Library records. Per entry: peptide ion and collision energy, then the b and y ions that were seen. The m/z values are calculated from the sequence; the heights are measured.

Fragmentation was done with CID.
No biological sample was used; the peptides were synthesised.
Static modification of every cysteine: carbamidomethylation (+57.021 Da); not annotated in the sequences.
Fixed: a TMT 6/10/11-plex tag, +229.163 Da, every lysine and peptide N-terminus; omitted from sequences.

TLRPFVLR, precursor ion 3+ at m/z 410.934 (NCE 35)
(175.119, 18) = y1
(288.203, 9) = y2
(300.705, 100) = b3++
(316.200, 25) = y5++
(331.218, 12) = b1
(387.271, 19) = y3
(422.766, 7) = b5++
(444.302, 26) = b2
(450.793, 11) = y7++
(472.300, 36) = b6++
(528.842, 79) = b7++
(534.340, 12) = y4
(600.403, 2) = b3
(631.393, 65) = y5
(943.593, 1) = b6

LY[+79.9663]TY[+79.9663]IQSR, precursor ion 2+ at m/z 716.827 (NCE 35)
(262.151, 41) = y2
(343.254, 73) = b1
(373.665, 10) = y5++
(390.210, 51) = y3
(503.294, 37) = y4
(545.704, 13) = y7++
(586.284, 48) = b2
(687.332, 36) = b3
(746.323, 23) = y5
(847.371, 49) = y6
(930.361, 36) = b4
(1043.445, 100) = b5
(1090.401, 79) = y7
(1171.504, 94) = b6
(1258.536, 26) = b7

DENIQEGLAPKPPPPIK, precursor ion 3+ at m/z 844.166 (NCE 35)
(293.710, 1) = y3++
(342.236, 5) = y4++
(345.197, 5) = b1
(376.276, 10) = y1
(390.763, 4) = y5++
(439.289, 12) = y6++
(474.240, 5) = b2
(489.360, 3) = y2
(586.413, 12) = y3
(588.283, 10) = b3
(617.918, 4) = y7++
(666.444, 53) = y8++
(683.465, 46) = y4
(701.367, 25) = b4
(758.505, 2) = y10++
(780.518, 28) = y5
(787.016, 14) = y11++
(827.464, 59) = b11++
(829.425, 11) = b5
(851.537, 2) = y12++
(875.991, 4) = b12++
(877.571, 100) = y6
(915.566, 6) = y13++
(924.517, 2) = b13++
(958.468, 15) = b6
(972.108, 3) = y14++
(973.043, 2) = b14++
(1015.489, 13) = b7
(1029.130, 6) = y15++
(1078.112, 5) = b16++
(1093.651, 4) = y16++
(1128.573, 24) = b8
(1199.611, 52) = b9
(1234.829, 1) = y7
(1296.663, 1) = b10
(1331.881, 8) = y8
(1402.919, 1) = y9
(1653.921, 8) = b11

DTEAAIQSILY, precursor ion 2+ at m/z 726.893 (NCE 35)
(295.165, 62) = y2
(495.281, 25) = y4
(623.340, 62) = y5
(646.325, 12) = b4
(717.362, 62) = b5
(830.446, 87) = b6
(958.504, 37) = b7
(1045.536, 12) = b8
(1158.620, 100) = b9

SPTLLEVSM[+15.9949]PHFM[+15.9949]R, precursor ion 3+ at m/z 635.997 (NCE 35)
(235.115, 6) = y3++
(303.644, 6) = y4++
(352.171, 24) = y5++
(469.223, 35) = y3
(515.303, 12) = b3
(518.739, 24) = y8++
(583.260, 24) = y9++
(606.282, 18) = y4
(628.387, 41) = b4
(639.802, 24) = y10++
(703.334, 100) = y5
(719.384, 18) = b11++
(741.471, 41) = b5
(792.918, 18) = b12++
(795.394, 12) = y13++
(850.370, 12) = y6
(866.436, 24) = b13++
(870.513, 65) = b6
(937.402, 29) = y7
(969.582, 24) = b7
(1056.614, 6) = b8
(1203.649, 12) = b9

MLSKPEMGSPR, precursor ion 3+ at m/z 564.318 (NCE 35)
(175.119, 8) = y1
(272.172, 7) = y2
(359.204, 3) = y3
(361.211, 22) = b1
(387.184, 2) = y7++
(416.225, 8) = y4
(459.796, 68) = b4++
(474.295, 20) = b2
(508.322, 3) = b5++
(547.266, 57) = y5
(572.844, 71) = b6++
(609.329, 37) = y9++
(638.364, 27) = b7++
(665.871, 59) = y10++
(666.875, 50) = b8++
(676.308, 12) = y6
(710.391, 100) = b9++
(758.917, 46) = b10++
(773.361, 57) = y7
(918.585, 3) = b4

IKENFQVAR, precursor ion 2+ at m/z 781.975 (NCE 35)
(246.156, 1) = y2
(343.254, 6) = b1
(345.224, 2) = y3
(472.302, 7) = b4++
(473.283, 5) = y4
(545.837, 11) = b5++
(609.866, 100) = b6++
(610.851, 17) = y8++
(620.352, 7) = y5
(659.400, 56) = b7++
(694.919, 36) = b8++
(700.512, 15) = b2
(734.394, 37) = y6
(829.555, 25) = b3
(863.437, 13) = y7
(943.598, 9) = b4
(1090.666, 7) = b5
(1218.725, 12) = b6
(1220.695, 20) = y8
(1317.793, 11) = b7
(1388.830, 26) = b8

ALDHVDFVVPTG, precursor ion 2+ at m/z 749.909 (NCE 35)
(274.140, 23) = y3
(301.207, 1) = b1
(373.208, 4) = y4
(440.740, 11) = b6++
(514.274, 30) = b7++
(563.808, 96) = b8++
(599.809, 16) = y11++
(613.343, 100) = b9++
(619.345, 5) = y6
(661.869, 9) = b10++
(712.393, 34) = b11++
(734.372, 4) = y7
(765.446, 2) = b5
(880.473, 4) = b6
(1027.541, 2) = b7
(1126.609, 13) = b8
(1225.678, 74) = b9

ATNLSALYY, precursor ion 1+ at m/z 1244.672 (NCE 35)
(402.255, 1) = b2
(516.298, 9) = b3
(629.382, 16) = b4
(716.414, 25) = b5
(787.451, 52) = b6
(900.535, 100) = b7
(1063.599, 84) = b8